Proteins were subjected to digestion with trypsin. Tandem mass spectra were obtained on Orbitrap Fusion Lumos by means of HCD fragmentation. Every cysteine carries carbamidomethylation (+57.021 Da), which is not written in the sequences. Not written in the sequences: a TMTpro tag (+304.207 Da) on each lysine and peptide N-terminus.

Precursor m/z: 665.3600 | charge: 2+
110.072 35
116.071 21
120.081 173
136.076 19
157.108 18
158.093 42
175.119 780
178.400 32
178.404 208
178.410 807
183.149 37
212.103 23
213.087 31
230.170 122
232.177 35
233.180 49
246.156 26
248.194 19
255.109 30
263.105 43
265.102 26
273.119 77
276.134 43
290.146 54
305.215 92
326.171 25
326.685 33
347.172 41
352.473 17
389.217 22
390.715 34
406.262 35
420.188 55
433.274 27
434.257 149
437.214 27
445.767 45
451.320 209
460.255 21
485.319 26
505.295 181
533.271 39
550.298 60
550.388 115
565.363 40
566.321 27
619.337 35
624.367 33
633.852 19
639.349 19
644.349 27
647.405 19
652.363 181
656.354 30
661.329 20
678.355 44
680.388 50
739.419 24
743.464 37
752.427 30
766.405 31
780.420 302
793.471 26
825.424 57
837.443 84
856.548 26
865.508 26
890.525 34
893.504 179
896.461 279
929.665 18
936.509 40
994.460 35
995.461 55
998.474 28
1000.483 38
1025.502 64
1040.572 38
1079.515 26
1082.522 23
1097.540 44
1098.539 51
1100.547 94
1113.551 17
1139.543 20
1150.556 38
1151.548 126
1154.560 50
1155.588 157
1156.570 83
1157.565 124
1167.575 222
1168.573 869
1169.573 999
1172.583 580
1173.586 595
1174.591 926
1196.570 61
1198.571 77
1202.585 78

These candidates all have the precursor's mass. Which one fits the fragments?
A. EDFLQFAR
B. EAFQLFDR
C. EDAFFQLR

The answer is B. The b and y ions that match come to 5 for A, 13 for B and 4 for C.

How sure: very high
Matched peaks:
y_1	175.119
b_4	780.420
y_7	896.461
b_3	652.363
b_2	505.295
b_5	893.504
immonium F	120.081
b_1	434.257
intact tag	305.215
y_2-NH3	273.119
y_4	550.298
y_6	825.424
y_3-NH3	420.188
y_2	290.146
y_5	678.355
y_1-NH3	158.093
int AFQ	347.172
y_4-NH3	533.271
b_6	1040.572
a_1	406.262
a_3	624.367
a_4	752.427
precursor-H2O^2+	656.354
y_3	437.214
a_5	865.508
int FQL	389.217
int AFQL	460.255
y_5-NH3	661.329
y_1-H2O	157.108